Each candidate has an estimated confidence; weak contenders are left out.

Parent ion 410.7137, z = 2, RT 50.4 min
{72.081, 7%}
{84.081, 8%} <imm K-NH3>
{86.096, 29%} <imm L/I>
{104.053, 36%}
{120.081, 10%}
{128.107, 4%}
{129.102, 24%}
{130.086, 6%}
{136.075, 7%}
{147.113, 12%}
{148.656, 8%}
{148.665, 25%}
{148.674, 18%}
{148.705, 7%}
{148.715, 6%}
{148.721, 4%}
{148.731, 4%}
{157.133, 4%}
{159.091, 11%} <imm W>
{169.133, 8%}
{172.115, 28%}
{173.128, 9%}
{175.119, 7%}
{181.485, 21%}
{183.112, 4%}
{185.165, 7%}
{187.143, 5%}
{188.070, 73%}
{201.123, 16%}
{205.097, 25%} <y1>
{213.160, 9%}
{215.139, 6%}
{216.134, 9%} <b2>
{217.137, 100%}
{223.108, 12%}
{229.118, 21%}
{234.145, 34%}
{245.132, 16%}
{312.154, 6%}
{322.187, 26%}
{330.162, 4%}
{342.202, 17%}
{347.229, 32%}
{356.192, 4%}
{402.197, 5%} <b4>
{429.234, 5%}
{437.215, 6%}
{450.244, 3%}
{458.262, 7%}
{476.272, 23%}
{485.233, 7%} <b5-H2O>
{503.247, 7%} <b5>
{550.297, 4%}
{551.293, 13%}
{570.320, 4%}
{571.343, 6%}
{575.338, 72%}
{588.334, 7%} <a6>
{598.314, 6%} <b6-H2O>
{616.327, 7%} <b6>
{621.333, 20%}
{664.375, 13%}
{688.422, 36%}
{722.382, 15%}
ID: KSADTLW
Match probability: 0.45
Not ruled out: anything else (confidence 0.55)

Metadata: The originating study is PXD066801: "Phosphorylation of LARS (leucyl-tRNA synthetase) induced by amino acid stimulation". Source organism: Homo sapiens. The study asks which post-translational modifications leucyl-tRNA synthetase (LARS) acquires when cells are stimulated with amino acids, linked to its lysosomal, mTORC1-activating role. FLAG-tagged LARS expressed in HEK293T cells was affinity-purified after 24 h amino acid starvation or after 1 h amino acid restimulation, and the LARS gel band was analysed for phosphorylation. Conditions of this sample: strain: HEK293T; material: cells; genotype: overexpression of FLAG-tagged LARS; extract: anti-FLAG affinity purification, in-gel digest of LARS band. Peptides were produced with trypsin as the protease. Measured on Orbitrap Eclipse.